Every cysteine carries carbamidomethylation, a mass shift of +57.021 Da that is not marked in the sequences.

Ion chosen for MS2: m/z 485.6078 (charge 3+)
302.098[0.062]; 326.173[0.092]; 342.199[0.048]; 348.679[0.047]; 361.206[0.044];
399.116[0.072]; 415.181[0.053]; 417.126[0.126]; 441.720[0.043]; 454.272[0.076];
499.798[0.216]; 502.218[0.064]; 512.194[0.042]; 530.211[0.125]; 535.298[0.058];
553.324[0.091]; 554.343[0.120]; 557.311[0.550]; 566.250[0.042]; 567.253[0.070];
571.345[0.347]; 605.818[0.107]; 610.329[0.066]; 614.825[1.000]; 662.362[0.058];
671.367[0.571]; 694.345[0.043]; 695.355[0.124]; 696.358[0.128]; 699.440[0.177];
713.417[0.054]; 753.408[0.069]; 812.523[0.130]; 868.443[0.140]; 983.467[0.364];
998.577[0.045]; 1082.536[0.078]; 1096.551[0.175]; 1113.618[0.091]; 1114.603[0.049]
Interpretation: ILDN[+0.9840]GEIKPLDVK
Reliability: secure, 99%
Next best: -
Formula: C65H111N15O22
Calculated monoisotopic mass: 1453.8028 Da
Explained intensity: 63%
Backbone bonds with an ion: 8 of 12
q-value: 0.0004
Order not fixed by the main ion series: G5-E6, P9-L10, D11-K13
Labelled peaks: 361.206 = y3+, 571.345 = y5+, 699.440 = y6+, 812.523 = y7+, 499.798 = y9++, 1113.618 = y10+, 557.311 = y10++, 614.825 = y11++, 671.367 = y12++, 342.199 = b3+, 605.818 = y11-H2O++, 662.362 = y12-H2O++, 302.098 = internal N[+0.9840]GE, 326.173 = internal PLD, 415.181 = internal N[+0.9840]GEI, 417.126 = internal DN[+0.9840]GE

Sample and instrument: Proteins were proteolysed with trypsin. Instrument: Orbitrap Exploris 480; fragmentation: HCD.